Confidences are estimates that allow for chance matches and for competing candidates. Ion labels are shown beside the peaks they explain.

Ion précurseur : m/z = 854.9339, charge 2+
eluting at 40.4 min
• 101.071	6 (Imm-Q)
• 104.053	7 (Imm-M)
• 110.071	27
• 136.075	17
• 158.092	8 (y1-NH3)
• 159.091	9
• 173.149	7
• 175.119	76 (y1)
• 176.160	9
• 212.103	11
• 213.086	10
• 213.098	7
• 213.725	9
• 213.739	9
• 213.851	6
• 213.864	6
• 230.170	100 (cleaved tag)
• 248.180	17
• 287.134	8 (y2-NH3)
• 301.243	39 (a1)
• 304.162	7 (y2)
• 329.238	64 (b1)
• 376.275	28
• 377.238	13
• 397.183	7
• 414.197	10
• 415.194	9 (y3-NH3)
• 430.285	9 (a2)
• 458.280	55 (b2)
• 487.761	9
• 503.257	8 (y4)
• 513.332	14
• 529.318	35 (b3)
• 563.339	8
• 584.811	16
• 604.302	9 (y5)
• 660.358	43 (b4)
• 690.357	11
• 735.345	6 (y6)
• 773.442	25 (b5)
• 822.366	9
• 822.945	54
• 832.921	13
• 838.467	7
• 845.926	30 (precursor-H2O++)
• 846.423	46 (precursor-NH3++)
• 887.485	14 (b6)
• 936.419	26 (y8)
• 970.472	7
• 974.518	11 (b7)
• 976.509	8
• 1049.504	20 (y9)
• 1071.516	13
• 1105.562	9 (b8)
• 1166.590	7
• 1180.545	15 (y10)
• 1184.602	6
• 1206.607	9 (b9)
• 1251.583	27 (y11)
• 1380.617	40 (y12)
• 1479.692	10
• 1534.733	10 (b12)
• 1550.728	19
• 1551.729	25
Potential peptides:
1) [TMT6plex]-VEAMINSMTAQER (99%)
Chemical formula: C67[13C]4H122N19[15N]O24S2
Calculated mass: 1707.8487 Da
Precursor error: +2.7 ppm
Backbone bonds with an ion: 11 of 12
Protein: Signal recognition particle protein (ffh, A0A6P1ZKA0)
Order not fixed by the main ion series: A10-Q11

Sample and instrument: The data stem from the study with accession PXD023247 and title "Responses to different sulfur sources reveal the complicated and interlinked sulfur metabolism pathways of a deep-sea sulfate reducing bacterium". Species of origin: Oceanidesulfovibrio marinus. Sample details: run type: fraction series; strain: CS1; material: cells. For digestion, trypsin was used. The spectra come from Q Exactive Plus, and fragmentation was by HCD.